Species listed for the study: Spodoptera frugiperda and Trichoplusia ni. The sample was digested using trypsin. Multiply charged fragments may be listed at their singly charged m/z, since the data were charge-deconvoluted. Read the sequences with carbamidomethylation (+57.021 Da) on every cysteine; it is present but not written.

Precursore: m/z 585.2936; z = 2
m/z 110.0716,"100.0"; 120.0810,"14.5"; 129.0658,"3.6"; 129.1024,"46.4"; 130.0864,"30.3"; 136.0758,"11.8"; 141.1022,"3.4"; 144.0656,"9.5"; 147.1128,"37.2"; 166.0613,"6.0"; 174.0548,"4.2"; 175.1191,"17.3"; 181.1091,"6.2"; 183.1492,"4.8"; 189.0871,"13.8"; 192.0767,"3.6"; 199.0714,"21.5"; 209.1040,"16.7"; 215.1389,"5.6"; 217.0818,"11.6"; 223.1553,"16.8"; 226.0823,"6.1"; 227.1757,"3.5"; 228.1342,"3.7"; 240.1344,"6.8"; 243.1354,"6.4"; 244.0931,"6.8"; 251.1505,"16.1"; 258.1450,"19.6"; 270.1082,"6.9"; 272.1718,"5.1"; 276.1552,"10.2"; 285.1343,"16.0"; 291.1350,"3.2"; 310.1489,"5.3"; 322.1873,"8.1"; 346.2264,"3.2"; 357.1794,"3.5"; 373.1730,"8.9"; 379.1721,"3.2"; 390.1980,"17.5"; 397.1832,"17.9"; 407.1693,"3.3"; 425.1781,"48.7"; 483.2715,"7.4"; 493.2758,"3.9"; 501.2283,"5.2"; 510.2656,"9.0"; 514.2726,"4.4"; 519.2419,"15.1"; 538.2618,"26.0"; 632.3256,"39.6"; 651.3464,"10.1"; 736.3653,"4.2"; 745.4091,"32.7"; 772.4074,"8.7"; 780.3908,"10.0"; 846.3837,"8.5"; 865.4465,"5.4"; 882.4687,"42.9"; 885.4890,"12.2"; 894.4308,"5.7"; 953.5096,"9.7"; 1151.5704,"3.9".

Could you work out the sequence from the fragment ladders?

Neutral mass 1168.573 Da (precursor m/z 585.2936, 2+).

y fragments, read from the C-terminus, starting with one water and one proton (19.018):
y1 147.1128: +128.0950 = K
y2 276.1552: +129.0424 = E
y3 390.1980: +114.0428 = N
y4 519.2419: +129.0439 = E
y5 632.3256: +113.0837 = L/I
y6 745.4091: +113.0835 = L/I
y7 882.4687: +137.0596 = H
y8 953.5096: +71.0409 = A
Last y ion to whole peptide (MH+): 216.07 = maybe D + T, or E + S; order not shown

Beginning at a proton (1.007), read the b ions from the N-terminus:
b2 217.0818: +216.0745 = maybe D + T, or E + S; order not shown
b4 425.1781: +208.0963 = maybe A + H; order not shown
b5 538.2618: +113.0837 = L/I
b6 651.3464: +113.0846 = L/I
b7 780.3908: +129.0444 = E
b8 894.4308: +114.0400 = N
From: last b ion; to: whole peptide (MH+ - H2O); difference: 257.14 = maybe E + K, or R + T; order not shown

These steps get as far as <gap 216.0745>AHLLENEK, leaving the gaps open. L = Leu or Ile.

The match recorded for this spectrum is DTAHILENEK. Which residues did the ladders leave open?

Gap 216.0745 -> DT (216.075)
The whole peptide comes to 1168.572 Da, against 1168.573 measured.

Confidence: 99%
Annotated peaks: imm. H (110.0716); y(1)-H2O (129.1024); y(1)-NH3 (130.0864); y(1) (147.1128); int. AH-CO (181.1091); a(2) (189.0871); b(2)-H2O (199.0714); int. AH (209.1040); int. LE-CO (215.1389); b(2) (217.0818); int. HI-CO (223.1553); int. EN-H2O (226.0823); int. IL (227.1757); int. LE (243.1354); int. EN (244.0931); int. HI (251.1505); y(2)-H2O (258.1450); b(3)-H2O (270.1082); y(2) (276.1552); int. TAH (310.1489); int. AHI (322.1873); int. LEN (357.1794); y(3)-NH3 (373.1730); y(3) (390.1980); a(4) (397.1832); b(4)-H2O (407.1693); b(4) (425.1781); int. HILE (493.2758); y(4)-H2O (501.2283); a(5) (510.2656); y(4) (519.2419); b(5) (538.2618); y(5) (632.3256); b(6) (651.3464); y(6) (745.4091); b(7) (780.3908); y(7)-NH3 (865.4465); y(7) (882.4687); b(8) (894.4308); y(8) (953.5096)